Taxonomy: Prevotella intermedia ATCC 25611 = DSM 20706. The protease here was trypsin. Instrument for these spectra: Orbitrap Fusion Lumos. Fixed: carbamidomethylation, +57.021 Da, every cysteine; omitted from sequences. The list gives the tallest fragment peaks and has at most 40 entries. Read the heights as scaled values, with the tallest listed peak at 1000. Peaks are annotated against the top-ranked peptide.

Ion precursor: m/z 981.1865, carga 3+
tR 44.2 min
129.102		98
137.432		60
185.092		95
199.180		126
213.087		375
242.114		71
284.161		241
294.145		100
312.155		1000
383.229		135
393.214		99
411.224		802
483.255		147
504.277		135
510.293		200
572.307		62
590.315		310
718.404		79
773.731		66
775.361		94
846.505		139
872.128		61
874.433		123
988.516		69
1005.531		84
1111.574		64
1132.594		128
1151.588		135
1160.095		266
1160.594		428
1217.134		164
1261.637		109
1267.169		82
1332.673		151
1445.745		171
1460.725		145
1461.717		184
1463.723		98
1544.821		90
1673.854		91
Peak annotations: 590.315 [y6], 718.404 [y7 +K], 846.505 [y8 +K], 1132.594 [y11 +GND], 1261.637 [y12 +E], 1332.673 [y13 +A], 1544.821 [y15 +VI], 1111.574 [y21++], 1160.095 [y22++ +P], 213.087 [b2 +(+26)-EG], 312.155 [b3 +V], 411.224 [b4 +V], 510.293 [b5 +V], 129.102 [y1-H2O], 572.307 [y6-H2O], 1151.588 [y22-NH3++], 294.145 [b3-H2O], 393.214 [b4-H2O], 185.092 [a2], 284.161 [a3], 383.229 [a4], 242.114 [internal-PSG], 483.255 [internal-PSGLQ], 1160.594 [y22++ iso1]
Possible peptides:
* (+26)-EGVVVLPSGLQYEVIAEGNDKKPSATSK (confidence 90%)
PTMs: an acetaldehyde adduct on the N-terminus; Monoisotopic mass: 2940.5444 Da; Precursor mass error: -2.3 ppm; Share of listed intensity explained: 75%; Cleavages seen: 13 of 27; Neutral mass: 2940.538 Da